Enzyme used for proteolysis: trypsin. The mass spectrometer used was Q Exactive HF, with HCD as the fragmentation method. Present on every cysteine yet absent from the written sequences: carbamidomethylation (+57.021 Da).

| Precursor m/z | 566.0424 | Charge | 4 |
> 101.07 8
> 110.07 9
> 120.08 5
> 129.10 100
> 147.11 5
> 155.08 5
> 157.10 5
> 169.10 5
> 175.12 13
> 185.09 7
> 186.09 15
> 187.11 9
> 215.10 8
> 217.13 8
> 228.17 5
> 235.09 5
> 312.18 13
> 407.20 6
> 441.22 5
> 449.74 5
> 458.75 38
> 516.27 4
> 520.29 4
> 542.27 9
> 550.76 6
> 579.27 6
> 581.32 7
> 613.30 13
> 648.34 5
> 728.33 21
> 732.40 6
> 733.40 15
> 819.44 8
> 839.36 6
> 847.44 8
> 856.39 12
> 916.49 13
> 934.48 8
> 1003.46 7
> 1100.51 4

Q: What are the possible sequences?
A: VKPTHALQASAGPFQDATEHR
Confidence in the match: 98%

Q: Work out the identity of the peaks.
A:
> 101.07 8 immonium Q
> 110.07 9 immonium H
> 120.08 5 immonium F
> 129.10 100 n/a
> 147.11 5 n/a
> 155.08 5 n/a
> 157.10 5 n/a
> 169.10 5 n/a
> 175.12 13 y1
> 185.09 7 n/a
> 186.09 15 n/a
> 187.11 9 n/a
> 215.10 8 n/a
> 217.13 8 n/a
> 228.17 5 b2
> 235.09 5 n/a
> 312.18 13 y2
> 407.20 6 PTHA internal
> 441.22 5 y3
> 449.74 5 n/a
> 458.75 38 n/a
> 516.27 4 n/a
> 520.29 4 PTHAL internal
> 542.27 9 y4
> 550.76 6 y9^2
> 579.27 6 y10^2
> 581.32 7 b12^2
> 613.30 13 y5
> 648.34 5 PTHALQ internal
> 728.33 21 y6
> 732.40 6 n/a
> 733.40 15 n/a
> 819.44 8 n/a
> 839.36 6 y7-NH3
> 847.44 8 n/a
> 856.39 12 y7
> 916.49 13 n/a
> 934.48 8 n/a
> 1003.46 7 y8
> 1100.51 4 y9